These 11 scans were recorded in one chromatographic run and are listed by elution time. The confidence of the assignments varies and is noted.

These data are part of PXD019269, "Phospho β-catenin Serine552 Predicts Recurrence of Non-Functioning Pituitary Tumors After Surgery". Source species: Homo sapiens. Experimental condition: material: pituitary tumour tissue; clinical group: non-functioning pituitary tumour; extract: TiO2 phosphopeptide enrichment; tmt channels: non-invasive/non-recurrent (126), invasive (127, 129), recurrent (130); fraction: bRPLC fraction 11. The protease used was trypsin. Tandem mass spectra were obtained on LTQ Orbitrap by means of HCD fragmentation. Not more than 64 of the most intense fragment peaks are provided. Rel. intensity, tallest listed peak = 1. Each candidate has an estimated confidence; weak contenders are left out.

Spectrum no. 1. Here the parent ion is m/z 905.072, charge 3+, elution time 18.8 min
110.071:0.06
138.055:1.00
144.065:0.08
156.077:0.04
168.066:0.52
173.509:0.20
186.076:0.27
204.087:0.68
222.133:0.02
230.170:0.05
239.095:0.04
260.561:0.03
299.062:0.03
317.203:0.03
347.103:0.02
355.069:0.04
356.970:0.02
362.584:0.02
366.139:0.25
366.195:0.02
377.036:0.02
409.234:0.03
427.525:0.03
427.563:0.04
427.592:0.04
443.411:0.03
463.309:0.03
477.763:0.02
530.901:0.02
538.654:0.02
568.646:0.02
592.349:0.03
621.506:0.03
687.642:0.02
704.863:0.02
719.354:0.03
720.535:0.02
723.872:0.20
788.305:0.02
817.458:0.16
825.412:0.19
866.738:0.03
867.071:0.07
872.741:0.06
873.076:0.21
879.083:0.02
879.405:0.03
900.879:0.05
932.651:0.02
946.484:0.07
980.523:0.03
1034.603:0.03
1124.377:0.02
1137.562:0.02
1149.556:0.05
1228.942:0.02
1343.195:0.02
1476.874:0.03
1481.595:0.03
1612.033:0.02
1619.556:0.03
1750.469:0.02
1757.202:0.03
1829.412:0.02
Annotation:
y2	463.31
y3	592.35
y5	817.46
y5^2	409.23
y6^2	477.76
b1	317.20
imm. H	110.07
cleaved tag	230.17
Peptide candidates:
1) [TMT6plex]-SSQES[Phospho]GEETGSQENHPQESK[TMT6plex] [doubtful]
2) [TMT6plex]-SSQESGEETGS[Phospho]QENHPQESK[TMT6plex] [doubtful]
3) [TMT6plex]-SS[Phospho]QESGEETGSQENHPQESK[TMT6plex] [doubtful]
4) [TMT6plex]-SSQESGEET[Phospho]GSQENHPQESK[TMT6plex] [doubtful]

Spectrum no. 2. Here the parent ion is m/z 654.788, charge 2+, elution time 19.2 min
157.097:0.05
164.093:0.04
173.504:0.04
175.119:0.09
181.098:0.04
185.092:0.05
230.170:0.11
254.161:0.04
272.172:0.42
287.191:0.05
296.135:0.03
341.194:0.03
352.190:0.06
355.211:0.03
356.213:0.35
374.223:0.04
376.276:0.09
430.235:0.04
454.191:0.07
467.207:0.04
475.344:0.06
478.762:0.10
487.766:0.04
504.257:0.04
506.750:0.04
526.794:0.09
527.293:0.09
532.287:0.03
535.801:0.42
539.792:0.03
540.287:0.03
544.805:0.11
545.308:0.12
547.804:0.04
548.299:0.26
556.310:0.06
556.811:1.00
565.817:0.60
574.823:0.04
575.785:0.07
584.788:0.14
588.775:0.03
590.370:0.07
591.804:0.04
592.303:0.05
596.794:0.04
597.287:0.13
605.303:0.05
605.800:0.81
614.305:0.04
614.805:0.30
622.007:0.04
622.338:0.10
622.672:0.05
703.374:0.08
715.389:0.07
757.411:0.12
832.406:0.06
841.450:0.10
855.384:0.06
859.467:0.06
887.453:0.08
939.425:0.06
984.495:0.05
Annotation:
y1	175.12
y2	272.17
y6	855.38
b1	287.19
b2	454.19
y2-18	254.16
y3-98	341.19
y4-98	504.26
y6-98	757.41
b2-98	356.21
b6-98	939.43
precursor-98^2	605.80
cleaved tag	230.17
Peptide candidates:
1) [TMT6plex]-GS[Phospho]PRYS[Phospho]PR [confident]

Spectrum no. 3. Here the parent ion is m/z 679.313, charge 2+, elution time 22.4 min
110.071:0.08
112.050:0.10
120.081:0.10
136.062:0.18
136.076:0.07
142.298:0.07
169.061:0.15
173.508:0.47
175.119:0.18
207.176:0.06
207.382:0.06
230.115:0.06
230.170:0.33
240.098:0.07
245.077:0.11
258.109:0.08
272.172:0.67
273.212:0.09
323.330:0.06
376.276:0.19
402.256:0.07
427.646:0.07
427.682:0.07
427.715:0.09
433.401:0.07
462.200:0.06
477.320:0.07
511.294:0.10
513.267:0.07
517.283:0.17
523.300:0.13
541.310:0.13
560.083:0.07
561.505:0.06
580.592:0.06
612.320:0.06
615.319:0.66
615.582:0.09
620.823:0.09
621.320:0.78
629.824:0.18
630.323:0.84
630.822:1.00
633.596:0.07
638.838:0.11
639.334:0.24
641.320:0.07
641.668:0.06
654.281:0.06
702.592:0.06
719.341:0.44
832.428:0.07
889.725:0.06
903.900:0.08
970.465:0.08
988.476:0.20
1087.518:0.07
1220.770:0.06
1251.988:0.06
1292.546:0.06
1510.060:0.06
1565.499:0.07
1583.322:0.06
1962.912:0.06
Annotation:
y1	175.12
y2	272.17
b2	402.26
b3	517.28
b5	719.34
b6	832.43
y5-98	541.31
b8-98	988.48
a1	273.21
precursor-98^2	630.32
cleaved tag	230.17
precursor-98^2 M+1	630.82
Peptide candidates:
1) [TMT6plex]-ATDSDLSS[Phospho]PR [fairly confident]

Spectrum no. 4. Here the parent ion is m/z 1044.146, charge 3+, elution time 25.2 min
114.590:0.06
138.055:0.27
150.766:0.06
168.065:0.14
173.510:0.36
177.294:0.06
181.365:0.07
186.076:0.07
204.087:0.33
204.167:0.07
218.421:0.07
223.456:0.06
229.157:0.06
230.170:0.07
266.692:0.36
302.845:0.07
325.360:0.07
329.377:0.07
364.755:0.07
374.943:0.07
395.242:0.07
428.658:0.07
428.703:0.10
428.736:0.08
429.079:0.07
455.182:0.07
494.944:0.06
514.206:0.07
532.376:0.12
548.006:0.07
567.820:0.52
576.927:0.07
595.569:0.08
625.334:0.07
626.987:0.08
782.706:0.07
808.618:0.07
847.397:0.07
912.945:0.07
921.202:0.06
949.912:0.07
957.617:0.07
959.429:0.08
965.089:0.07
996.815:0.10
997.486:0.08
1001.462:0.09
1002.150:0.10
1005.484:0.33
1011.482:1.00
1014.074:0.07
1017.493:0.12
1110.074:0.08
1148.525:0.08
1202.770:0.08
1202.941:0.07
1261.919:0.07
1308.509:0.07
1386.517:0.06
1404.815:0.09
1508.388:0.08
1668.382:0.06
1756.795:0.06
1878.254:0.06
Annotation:
y2	532.38
y2^2	266.69
y8^2	567.82
y9^2	625.33
y18^2	1148.53
b15-98^2	949.91
precursor-98^3	1011.48
cleaved tag	230.17
Peptide candidates:
1) [TMT6plex]-GQPRS[Phospho]QEESEEGEEDATSEVDK[TMT6plex]R [tentative]
2) [TMT6plex]-GQPRSQEES[Phospho]EEGEEDATSEVDK[TMT6plex]R [doubtful]

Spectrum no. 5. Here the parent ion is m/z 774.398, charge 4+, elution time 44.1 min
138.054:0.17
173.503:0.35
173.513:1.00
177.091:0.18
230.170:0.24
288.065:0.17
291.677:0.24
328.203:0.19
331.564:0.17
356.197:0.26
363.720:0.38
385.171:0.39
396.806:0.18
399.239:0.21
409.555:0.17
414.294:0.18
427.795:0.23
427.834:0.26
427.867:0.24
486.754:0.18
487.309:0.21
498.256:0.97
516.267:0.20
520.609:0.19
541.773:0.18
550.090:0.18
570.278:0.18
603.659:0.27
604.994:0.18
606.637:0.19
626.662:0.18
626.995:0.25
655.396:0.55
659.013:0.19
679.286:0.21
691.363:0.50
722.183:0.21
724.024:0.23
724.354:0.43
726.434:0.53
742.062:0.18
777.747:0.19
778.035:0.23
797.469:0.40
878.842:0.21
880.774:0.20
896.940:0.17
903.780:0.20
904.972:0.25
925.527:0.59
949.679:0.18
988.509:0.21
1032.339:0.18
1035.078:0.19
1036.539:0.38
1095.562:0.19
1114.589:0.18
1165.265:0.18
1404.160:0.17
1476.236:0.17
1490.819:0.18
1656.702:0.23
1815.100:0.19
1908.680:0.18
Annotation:
y5^2	291.68
y6^2	356.20
y15^2	904.97
y15^3	603.66
y18^3	724.02
b3	487.31
b5	655.40
b6	726.43
b7	797.47
b8	925.53
y18-98^2	1036.54
cleaved tag	230.17
y18^3 M+1	724.35
Peptide candidates:
1) [TMT6plex]-AVSPAAAQPPS[Phospho]PSSAEK[TMT6plex]PGDEPGRPR [fairly confident]

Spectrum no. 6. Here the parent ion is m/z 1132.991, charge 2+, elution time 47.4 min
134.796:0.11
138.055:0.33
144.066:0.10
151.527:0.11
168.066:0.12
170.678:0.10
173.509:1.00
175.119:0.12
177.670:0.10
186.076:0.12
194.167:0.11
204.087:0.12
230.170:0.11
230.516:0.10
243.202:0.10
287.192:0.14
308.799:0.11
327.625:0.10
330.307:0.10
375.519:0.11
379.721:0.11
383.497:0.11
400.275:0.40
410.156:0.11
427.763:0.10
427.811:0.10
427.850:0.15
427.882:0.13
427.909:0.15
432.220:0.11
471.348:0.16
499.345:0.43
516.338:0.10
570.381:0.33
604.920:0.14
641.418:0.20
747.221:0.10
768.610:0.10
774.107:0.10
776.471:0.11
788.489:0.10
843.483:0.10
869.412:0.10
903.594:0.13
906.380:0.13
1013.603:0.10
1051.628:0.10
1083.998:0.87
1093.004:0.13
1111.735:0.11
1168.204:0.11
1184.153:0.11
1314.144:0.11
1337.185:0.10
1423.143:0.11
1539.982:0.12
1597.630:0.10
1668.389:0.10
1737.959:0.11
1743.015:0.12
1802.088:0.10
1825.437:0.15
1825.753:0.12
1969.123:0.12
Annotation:
y1	175.12
y3	432.22
y7	906.38
b1	287.19
b2	400.28
b3	499.35
b4	570.38
b5	641.42
y14-98	1597.63
a3	471.35
precursor-98^2	1084.00
cleaved tag	230.17
Peptide candidates:
1) [TMT6plex]-GLVAAYS[Phospho]GESDSEEEQER [tentative]
2) [TMT6plex]-GLVAAYSGES[Phospho]DSEEEQER [doubtful]
3) [TMT6plex]-GLVAAY[Phospho]SGESDSEEEQER [doubtful]

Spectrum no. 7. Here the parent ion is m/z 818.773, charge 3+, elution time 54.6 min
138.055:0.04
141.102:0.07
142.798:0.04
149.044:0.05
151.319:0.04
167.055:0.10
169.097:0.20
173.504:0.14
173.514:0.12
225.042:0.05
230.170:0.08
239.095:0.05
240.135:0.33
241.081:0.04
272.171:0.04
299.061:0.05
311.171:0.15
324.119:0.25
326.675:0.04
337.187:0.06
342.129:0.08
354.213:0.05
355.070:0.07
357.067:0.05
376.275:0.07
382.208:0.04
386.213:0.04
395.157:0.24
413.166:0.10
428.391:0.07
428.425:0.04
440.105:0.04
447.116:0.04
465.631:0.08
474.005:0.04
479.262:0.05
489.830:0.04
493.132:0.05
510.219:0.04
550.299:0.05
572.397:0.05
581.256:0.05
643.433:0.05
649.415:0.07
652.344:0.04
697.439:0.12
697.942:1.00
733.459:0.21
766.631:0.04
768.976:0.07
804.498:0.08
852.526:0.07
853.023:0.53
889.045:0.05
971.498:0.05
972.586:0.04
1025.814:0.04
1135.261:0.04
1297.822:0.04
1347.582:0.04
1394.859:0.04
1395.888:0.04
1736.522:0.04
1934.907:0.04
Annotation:
y1	376.28
y3	572.40
y4	643.43
y8	1297.82
y8^2	649.42
y9^2	697.94
y10^2	733.46
y11^2	768.98
y12^2	804.50
y13^2	853.02
y16^2	972.59
b3	440.11
b2-98	241.08
b3-98	342.13
b4-98	413.17
b4-18	493.13
b5-98	510.22
b6-98	581.26
internal AP-28	141.10
internal AP	169.10
internal APA	240.14
internal APAA	311.17
internal PAAP	337.19
internal PAAPAA	479.26
cleaved tag	230.17
Peptide candidates:
1) [Acetyl]-S[Phospho]ETAPAAPAAAPPAEK[TMT6plex]APVK[TMT6plex] [leaning]
2) [Acetyl]-SET[Phospho]APAAPAAAPPAEK[TMT6plex]APVK[TMT6plex] [doubtful]

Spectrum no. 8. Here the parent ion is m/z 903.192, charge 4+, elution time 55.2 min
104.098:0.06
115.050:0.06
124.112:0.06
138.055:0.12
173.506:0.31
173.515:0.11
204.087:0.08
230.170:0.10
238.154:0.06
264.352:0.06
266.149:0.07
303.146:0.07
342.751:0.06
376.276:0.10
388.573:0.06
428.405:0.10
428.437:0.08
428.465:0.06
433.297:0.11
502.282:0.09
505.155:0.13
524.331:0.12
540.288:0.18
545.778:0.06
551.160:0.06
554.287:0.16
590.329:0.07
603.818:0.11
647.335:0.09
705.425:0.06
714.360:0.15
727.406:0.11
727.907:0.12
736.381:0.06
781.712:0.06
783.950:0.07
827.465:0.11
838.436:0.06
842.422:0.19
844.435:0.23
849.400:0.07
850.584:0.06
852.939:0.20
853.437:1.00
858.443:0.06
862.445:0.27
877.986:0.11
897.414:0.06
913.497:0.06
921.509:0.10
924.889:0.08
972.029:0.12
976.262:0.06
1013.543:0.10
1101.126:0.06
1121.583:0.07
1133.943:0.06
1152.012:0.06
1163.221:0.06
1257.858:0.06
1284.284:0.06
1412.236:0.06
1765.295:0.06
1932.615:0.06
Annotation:
y1	376.28
y2	433.30
y5^2	524.33
y8^2	727.41
y9^2	783.95
y10^2	827.47
y11^2	877.99
y12^2	921.51
y13^2	972.03
b3	502.28
b5	714.36
b6	842.42
cleaved tag	230.17
y8^2 M+1	727.91
Peptide candidates:
1) [TMT6plex]-QGSPDQVS[Phospho]PVSEM[Oxidation]TSTSLYQDK[TMT6plex]QEGK[TMT6plex] [fairly confident]

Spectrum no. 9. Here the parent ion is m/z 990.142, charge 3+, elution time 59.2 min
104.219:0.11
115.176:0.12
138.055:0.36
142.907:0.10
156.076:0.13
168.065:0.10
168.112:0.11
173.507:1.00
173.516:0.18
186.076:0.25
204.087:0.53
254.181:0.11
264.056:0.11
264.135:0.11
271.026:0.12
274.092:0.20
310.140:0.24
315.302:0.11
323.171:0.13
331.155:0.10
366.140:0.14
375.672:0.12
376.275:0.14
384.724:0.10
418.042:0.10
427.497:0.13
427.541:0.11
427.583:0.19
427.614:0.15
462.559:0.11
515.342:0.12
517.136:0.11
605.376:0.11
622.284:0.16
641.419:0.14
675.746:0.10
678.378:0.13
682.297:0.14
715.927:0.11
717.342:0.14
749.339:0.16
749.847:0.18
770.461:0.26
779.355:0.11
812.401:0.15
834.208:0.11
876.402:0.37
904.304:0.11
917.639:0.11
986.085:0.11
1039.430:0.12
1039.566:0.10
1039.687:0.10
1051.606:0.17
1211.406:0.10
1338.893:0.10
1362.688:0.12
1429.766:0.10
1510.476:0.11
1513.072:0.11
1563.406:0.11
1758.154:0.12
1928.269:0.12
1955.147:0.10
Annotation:
y1	156.08
y6	682.30
y7	779.36
y8	876.40
y14^2	749.34
b3	515.34
b6	770.46
y8-64	812.40
y14-64^2	717.34
b9-98	1051.61
y14^2 M+1	749.85
Peptide candidates:
1) [TMT6plex]-ATLGPTPTT[Phospho]PPQPPDPSQPPPGPM[Oxidation]QH [tentative]
2) [TMT6plex]-ATLGPTPT[Phospho]TPPQPPDPSQPPPGPM[Oxidation]QH [doubtful]

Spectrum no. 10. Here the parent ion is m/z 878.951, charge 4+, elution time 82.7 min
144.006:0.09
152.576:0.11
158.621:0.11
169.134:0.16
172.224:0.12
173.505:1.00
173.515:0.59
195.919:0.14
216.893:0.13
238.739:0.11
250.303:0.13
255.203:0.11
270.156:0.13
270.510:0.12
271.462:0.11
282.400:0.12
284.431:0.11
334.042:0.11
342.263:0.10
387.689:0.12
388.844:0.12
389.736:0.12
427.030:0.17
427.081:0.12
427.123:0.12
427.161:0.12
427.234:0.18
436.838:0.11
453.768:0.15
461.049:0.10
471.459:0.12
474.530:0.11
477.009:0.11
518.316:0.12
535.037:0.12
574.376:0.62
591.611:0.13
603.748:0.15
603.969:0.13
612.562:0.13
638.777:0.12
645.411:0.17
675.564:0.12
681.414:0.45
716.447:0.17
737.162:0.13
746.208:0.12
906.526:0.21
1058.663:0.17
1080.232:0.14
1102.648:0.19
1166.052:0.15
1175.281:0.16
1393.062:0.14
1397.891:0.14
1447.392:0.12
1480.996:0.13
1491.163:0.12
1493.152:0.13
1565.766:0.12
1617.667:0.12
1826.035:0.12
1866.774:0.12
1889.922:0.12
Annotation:
y3	574.38
y4	645.41
y5	716.45
b5	681.41
b8	906.53
b10	1102.65
Peptide candidates:
1) [TMT6plex]-GSPPLPAGPVPS[Phospho]QDITLSSEEEAEVAAPTK[TMT6plex] [doubtful]
2) [TMT6plex]-GSPPLPAGPVPSQDITLS[Phospho]SEEEAEVAAPTK[TMT6plex] [doubtful]
3) [TMT6plex]-GSPPLPAGPVPSQDITLSS[Phospho]EEEAEVAAPTK[TMT6plex] [doubtful]
4) [TMT6plex]-GSPPLPAGPVPSQDIT[Phospho]LSSEEEAEVAAPTK[TMT6plex] [doubtful]

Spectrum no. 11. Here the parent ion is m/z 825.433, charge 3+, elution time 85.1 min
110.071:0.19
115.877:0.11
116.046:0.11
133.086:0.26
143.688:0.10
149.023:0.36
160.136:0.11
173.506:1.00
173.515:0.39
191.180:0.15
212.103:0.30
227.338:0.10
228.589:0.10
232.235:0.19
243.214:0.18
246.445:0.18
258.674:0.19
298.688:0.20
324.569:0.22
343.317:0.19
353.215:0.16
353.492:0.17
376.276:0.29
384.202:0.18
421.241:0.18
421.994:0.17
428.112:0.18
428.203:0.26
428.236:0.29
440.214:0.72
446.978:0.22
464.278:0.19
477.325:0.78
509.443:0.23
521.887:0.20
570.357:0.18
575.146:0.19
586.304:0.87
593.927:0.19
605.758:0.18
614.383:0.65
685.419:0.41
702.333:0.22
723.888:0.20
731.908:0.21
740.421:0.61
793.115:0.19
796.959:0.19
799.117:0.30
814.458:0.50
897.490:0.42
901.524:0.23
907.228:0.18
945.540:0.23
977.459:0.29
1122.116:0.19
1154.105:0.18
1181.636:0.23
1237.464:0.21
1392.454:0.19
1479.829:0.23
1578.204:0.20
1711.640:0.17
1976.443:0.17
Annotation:
y1	376.28
y2	477.33
y3	614.38
y4	685.42
y5	814.46
y6^2	464.28
y11	1479.83
y11^2	740.42
y12^2	796.96
y3-18^2	298.69
y11-17^2	731.91
b2-18	428.24
b4-98	586.30
b7-98	897.49
b7-18	977.46
internal PNLD	440.21
imm. H	110.07
Peptide candidates:
1) [TMT6plex]-ESAS[Phospho]PTIPNLDLLEAHTK[TMT6plex] [fairly confident]
2) [TMT6plex]-ES[Phospho]ASPTIPNLDLLEAHTK[TMT6plex] [doubtful]